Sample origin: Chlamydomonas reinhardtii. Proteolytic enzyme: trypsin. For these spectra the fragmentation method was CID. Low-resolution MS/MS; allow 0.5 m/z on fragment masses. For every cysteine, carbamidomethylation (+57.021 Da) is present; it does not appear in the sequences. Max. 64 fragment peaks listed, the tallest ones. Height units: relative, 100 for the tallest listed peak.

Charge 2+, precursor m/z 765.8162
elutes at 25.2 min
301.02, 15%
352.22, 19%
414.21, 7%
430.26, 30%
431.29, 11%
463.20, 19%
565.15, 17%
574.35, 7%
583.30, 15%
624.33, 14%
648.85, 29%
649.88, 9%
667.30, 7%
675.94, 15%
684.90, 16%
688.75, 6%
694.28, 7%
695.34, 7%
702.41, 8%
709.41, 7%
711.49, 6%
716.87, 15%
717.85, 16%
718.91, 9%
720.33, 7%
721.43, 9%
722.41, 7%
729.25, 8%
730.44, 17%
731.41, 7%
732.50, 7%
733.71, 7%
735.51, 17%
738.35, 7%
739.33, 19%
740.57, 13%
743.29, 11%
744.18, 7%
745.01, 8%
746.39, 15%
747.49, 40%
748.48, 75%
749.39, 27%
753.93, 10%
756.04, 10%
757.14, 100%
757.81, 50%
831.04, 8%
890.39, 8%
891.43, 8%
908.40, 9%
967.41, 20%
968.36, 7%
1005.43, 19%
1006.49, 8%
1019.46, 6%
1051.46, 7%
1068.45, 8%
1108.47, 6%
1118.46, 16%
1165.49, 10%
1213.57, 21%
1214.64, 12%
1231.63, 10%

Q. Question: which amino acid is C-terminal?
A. Arginine, symbol R.

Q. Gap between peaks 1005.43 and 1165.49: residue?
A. The residue mass of cysteine (C) with carbamidomethylation is 160.03, which matches the gap of 160.06.

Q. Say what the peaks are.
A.
m/z 463.20: y4
m/z 1005.43: y10
m/z 1165.49: y11 +C
m/z 648.85: y12^2 +M
m/z 730.44: y13^2 +Y
m/z 1068.45: b10
m/z 565.15: b5-H2O
m/z 709.41: b7-H2O
m/z 1051.46: b10-NH3
m/z 1108.47: b11-NH3
m/z 583.30: b5 or y11^2
m/z 757.14: precursor-H2O^2
m/z 1006.49: y10+i

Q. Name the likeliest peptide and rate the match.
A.
* AYMCGGSNNLGACR | 0.99

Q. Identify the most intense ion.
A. m/z 757.14: precursor-H2O^2, the whole peptide after loss of water.